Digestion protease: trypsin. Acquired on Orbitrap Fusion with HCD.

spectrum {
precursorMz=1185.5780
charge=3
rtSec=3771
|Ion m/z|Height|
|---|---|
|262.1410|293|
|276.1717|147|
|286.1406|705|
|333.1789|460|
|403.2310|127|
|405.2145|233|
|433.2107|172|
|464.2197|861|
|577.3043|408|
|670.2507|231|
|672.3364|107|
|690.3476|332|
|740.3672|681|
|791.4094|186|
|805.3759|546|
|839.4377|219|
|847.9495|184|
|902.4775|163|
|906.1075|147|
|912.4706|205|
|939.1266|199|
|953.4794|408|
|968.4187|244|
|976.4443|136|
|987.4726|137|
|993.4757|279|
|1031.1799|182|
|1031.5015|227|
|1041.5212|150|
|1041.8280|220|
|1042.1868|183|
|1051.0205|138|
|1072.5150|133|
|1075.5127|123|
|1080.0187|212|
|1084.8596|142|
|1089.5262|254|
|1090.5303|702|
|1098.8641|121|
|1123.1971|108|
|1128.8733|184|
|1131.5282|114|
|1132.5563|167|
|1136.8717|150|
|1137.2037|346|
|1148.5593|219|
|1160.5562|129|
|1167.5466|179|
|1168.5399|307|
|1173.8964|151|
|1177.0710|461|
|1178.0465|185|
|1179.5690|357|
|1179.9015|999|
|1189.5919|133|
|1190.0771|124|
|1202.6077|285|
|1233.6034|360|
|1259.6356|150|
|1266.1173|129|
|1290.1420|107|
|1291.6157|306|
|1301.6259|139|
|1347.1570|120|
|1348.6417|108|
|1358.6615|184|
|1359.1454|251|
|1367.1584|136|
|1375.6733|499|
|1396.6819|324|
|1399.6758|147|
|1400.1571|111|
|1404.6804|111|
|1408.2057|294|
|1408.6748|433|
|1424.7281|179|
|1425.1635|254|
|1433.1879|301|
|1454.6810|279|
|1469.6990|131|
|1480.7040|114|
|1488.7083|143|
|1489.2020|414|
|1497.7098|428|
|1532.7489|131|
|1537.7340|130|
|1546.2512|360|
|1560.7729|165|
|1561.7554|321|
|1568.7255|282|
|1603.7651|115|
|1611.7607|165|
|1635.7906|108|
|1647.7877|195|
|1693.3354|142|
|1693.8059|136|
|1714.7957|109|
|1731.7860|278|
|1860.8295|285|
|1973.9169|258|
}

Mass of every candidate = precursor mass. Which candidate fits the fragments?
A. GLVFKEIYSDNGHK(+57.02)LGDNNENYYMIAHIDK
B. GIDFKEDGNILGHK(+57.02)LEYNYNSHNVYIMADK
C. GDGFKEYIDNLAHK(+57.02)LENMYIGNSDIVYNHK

The answer is B. Looking at matched b and y ions, we get 3 for A, 43 for B and 5 for C.

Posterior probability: 0.85
Close rivals: GIDFKEDGNILGH(+57.02)KLEYNYNSHNVYIMADK, 0.05
Fragment assignments, taking the likeliest candidate:
* 262.14 = y2
* 333.18 = y3
* 464.22 = y4
* 577.30 = y5
* 740.37 = y6
* 839.44 = y7
* 953.48 = y8
* 1090.53 = y9
* 1291.62 = y11
* 1454.68 = y12
* 1568.73 = y13
* 1731.79 = y14
* 1860.83 = y15
* 1973.92 = y16
* 1080.02 = y17²⁺
* 1148.56 = y18²⁺
* 1177.07 = y19²⁺
* 1233.60 = y20²⁺
* 1290.14 = y21²⁺
* 1347.16 = y22²⁺
* 1375.67 = y23²⁺
* 1433.19 = y24²⁺
* 1497.71 = y25²⁺
* 1561.76 = y26²⁺
* 1128.87 = y28³⁺
* 286.14 = b3
* 433.21 = b4
* 690.35 = b6
* 805.38 = b7
* 976.44 = b9
* 1089.53 = b10
* 1202.61 = b11
* 1259.64 = b12
* 1396.68 = b13
* 791.41 = b14²⁺
* 847.95 = b15²⁺
* 912.47 = b16²⁺
* 1051.02 = b18²⁺
* 1132.56 = b19²⁺
* 1189.59 = b20²⁺
* 1301.63 = b22²⁺
* 1358.66 = b23²⁺
* 1546.25 = b26²⁺
* 1611.76 = b27²⁺
* 1160.56 = y10-NH3
* 1168.54 = y19-NH3²⁺
* 1367.16 = y23-NH3²⁺
* 1488.71 = y25-H2O²⁺
* 1489.20 = y25-NH3²⁺
* 672.34 = b6-H2O
* 1399.68 = b24-NH3²⁺
* 1480.70 = b25-H2O²⁺
* 1537.73 = b26-NH3²⁺
* 405.21 = a4
* 1179.57 = parent-H2O³⁺
* 1179.90 = parent-NH3³⁺
* 276.17 = int FK